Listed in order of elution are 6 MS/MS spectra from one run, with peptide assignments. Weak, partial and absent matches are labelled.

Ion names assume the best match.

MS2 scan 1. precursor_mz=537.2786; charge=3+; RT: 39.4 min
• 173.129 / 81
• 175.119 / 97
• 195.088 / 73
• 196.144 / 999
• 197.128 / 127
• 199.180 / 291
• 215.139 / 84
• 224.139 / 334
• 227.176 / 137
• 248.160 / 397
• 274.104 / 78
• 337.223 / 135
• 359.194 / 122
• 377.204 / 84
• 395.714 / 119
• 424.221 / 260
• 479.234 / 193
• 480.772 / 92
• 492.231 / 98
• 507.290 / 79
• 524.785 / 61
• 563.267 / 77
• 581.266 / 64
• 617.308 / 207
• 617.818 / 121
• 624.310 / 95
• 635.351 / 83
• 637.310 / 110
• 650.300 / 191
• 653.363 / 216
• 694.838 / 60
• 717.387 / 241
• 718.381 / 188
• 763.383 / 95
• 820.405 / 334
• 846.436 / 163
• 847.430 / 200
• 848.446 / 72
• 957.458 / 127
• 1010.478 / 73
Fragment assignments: 195.088 (internal HG); 199.180 (internal IL-CO); 224.139 (b_2-H2O); 227.176 (internal IL); 248.160 (y_2); 274.104 (internal SAD); 337.223 (b_3-H2O); 359.194 (y_3-H2O); 377.204 (y_3); 395.714 (b_7++); 424.221 (b_8++); 479.234 (y_9++); 480.772 (b_9++); 492.231 (y_4); 507.290 (b_5-H2O); 563.267 (y_5); 617.308 (b_12++); 635.351 (b_6-H2O); 650.300 (y_6); 653.363 (b_6); 763.383 (y_7); 820.405 (y_8); 957.458 (y_9)
Top hit: QILST[Dehydrated]QHGLSADETK
Match probability: 40%
Also possible: QILS[Dehydrated]TQHGLSADETK 25%

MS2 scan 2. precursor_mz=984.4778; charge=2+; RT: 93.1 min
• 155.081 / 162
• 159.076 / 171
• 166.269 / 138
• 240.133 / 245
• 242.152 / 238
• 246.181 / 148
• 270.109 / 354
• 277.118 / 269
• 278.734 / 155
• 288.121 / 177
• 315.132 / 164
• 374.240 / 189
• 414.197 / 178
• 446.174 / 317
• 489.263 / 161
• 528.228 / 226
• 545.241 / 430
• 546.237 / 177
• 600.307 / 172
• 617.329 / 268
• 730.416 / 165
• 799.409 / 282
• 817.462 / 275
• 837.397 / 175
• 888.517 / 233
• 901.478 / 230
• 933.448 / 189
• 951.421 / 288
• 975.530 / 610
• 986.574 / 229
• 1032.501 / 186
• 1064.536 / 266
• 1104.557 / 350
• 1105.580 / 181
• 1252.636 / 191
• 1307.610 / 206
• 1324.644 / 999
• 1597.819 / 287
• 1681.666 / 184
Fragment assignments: 242.152 (internal AAV); 374.240 (y_3); 414.197 (internal GIQN[Deamidated]); 489.263 (y_4); 545.241 (b_6); 600.307 (y_5-NH3); 617.329 (y_5); 730.416 (y_6); 901.478 (y_9); 1064.536 (y_10); 1307.610 (y_12-NH3); 1324.644 (y_12)
Top hit: GMVDAAVPYYGGGIQN[Deamidated]NLK
Match probability: 85%
Formula: C87H134N22O28S; Error: -2.4 ppm; Matched intensity: 36%

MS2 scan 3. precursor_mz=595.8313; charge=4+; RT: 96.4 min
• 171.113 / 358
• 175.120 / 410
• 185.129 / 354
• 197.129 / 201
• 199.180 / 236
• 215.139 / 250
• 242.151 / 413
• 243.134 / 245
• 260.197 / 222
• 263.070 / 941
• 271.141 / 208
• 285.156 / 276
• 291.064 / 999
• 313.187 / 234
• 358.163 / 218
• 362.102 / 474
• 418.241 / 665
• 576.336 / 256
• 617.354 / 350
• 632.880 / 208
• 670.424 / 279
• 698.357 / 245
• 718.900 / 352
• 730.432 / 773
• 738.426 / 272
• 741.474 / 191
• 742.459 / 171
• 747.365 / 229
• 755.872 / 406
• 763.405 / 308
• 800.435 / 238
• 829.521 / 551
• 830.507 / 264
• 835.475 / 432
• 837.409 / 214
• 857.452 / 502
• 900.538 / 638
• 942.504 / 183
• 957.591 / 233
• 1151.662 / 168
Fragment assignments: 175.120 (y_1); 242.151 (b_3); 285.156 (internal GIN); 313.187 (b_4); 576.336 (y_10++); 632.880 (y_11++); 718.900 (y_13++); 800.435 (y_14++); 829.521 (y_7); 857.452 (y_15++); 942.504 (y_17++); 957.591 (y_8); 1151.662 (y_10)
Top hit: GAIAALGINYGDLGHQTGK[Carbamidomethyl]VVLR
Match probability: 65%

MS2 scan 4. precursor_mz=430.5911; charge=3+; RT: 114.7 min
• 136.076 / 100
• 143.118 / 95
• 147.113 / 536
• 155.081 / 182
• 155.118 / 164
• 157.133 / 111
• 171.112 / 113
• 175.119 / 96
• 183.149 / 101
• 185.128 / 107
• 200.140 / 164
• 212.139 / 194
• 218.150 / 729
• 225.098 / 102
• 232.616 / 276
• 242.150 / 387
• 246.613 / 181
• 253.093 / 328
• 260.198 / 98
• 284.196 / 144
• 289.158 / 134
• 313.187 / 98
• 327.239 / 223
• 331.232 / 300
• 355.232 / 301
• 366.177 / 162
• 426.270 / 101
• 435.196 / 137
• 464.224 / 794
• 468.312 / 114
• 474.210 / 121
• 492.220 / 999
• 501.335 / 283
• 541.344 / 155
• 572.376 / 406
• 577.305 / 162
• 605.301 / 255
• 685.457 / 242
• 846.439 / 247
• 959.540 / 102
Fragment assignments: 143.118 (internal GL-CO); 147.113 (y_1); 157.133 (internal LA-CO); 171.112 (internal GL); 185.128 (internal LA); 200.140 (y_2-H2O); 218.150 (y_2); 242.150 (internal LAG); 246.613 (b_5++); 284.196 (internal GLI); 331.232 (y_3); 355.232 (internal ILAG); 435.196 (internal SID[Dehydrated]H); 464.224 (a_5); 474.210 (b_5-H2O); 492.220 (b_5); 501.335 (y_5); 572.376 (y_6); 577.305 (a_6); 605.301 (b_6); 685.457 (y_7); 846.439 (b_9); 959.540 (b_10)
Top hit: GSID[Dehydrated]HILAGLIAK
Match probability: 45%
Also possible: GS[Dehydrated]IDHILAGLIAK 40%

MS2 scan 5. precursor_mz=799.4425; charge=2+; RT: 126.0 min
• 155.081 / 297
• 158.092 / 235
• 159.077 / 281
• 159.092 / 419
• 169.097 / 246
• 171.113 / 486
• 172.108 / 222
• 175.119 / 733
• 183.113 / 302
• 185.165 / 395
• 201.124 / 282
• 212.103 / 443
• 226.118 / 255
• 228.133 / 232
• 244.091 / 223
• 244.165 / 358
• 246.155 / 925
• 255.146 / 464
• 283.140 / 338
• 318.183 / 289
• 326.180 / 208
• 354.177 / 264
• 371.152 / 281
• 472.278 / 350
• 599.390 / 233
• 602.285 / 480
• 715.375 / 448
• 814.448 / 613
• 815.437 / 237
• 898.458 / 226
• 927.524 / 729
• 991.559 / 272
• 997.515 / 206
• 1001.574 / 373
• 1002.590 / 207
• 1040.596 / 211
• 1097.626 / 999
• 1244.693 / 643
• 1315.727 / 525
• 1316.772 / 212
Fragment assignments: 155.081 (b_2); 158.092 (y_1-NH3); 171.113 (internal GL); 175.119 (y_1); 212.103 (b_3); 226.118 (internal PGA); 246.155 (y_2); 255.146 (a_4); 283.140 (b_4); 318.183 (internal FGL); 326.180 (a_5); 354.177 (b_5); 602.285 (y_6); 715.375 (y_7); 814.448 (y_8); 927.524 (y_9); 1040.596 (y_10); 1097.626 (y_11); 1244.693 (y_12); 1315.727 (y_13)
Top hit: GPGAAFGLLVLGSPDAR
Match probability: 90%
Formula: C72H116N20O21; Error: +5.0 ppm; Matched intensity: 63%

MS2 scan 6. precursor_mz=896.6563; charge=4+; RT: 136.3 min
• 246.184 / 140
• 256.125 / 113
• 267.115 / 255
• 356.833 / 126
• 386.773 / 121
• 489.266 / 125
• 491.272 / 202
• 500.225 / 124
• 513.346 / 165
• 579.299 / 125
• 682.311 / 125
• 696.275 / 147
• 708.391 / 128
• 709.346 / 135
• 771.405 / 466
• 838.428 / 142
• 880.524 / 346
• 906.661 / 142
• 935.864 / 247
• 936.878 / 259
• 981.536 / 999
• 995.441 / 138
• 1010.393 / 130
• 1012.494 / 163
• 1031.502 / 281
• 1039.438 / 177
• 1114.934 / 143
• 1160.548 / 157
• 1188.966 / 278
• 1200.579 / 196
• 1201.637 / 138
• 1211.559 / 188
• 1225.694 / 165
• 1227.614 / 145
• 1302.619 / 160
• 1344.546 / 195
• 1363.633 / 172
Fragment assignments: 246.184 (y_2); 491.272 (y_9++); 696.275 (b_13-NH3++); 771.405 (y_7); 935.864 (b_17++); 981.536 (y_9); 1031.502 (y_18-NH3++); 1188.966 (b_21++)
Top hit: EAGHGM[Oxidation]GPC[Carbamidomethyl]MLHNPSYDFN[Deamidated]DELLPIGSSFFVK
Match probability: 25%
Also possible: EAGHGM[Oxidation]GPC[Carbamidomethyl]MLHNPSYDFNDELLPIGSSFFVK at M+1 15%; EAGHGMGPC[Carbamidomethyl]M[Oxidation]LHNPSYDFNDELLPIGSSFFVK at M+1 10%; EAGHGM[Oxidation]GPC[Carbamidomethyl]MLHN[Deamidated]PSYDFNDELLPIGSSFFVK 5%

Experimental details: Source organism: Cupriavidus metallidurans CH34. Recorded for this sample: medium: Tris-buffered mineral salt medium with sodium gluconate. Proteins were digested with trypsin. MS/MS on Orbitrap Exploris 480, fragmentation by HCD.